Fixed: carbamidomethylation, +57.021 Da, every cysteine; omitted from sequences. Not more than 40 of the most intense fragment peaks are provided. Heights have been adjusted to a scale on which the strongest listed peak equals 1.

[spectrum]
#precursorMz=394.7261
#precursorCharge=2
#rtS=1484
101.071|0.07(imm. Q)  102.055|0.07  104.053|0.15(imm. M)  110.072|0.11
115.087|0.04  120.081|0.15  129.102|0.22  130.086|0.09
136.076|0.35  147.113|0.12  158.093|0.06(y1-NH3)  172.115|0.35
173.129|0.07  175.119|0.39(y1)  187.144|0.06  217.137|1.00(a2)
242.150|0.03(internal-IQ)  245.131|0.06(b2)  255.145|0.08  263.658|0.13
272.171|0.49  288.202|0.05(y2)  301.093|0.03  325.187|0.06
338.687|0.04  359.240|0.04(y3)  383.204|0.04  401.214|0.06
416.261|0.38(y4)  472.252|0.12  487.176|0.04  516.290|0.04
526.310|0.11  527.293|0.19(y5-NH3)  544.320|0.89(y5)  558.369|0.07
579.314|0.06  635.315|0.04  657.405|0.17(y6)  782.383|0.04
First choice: MIQGAIR
Probability correct: 0.99
Elemental formula: C33H61N11O9S
Calculated mass: 787.4374 Da
Explained intensity: 53%
Backbone bonds with an ion: 6 of 6
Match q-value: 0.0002
Order not fixed by the main ion series: none
Looks chimeric with: NM(ox)HFYAEPR (3+, m/z 394.18): y2 272.17, y3 401.21, y4 472.25, y5 635.32, y6 782.38

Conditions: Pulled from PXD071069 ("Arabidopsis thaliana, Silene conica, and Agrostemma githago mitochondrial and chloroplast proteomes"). Sample details: organism: Arabidopsis thaliana; strain: Col-0; material: purified chloroplasts from rosette leaves; time: about 9 weeks after sowing; medium: potting mix, short day (10 h light); extract: PreOmics iST lysis, S-trap tryptic digest. Cleaved with trypsin. Instrument = Q Exactive HF; fragmentation = HCD.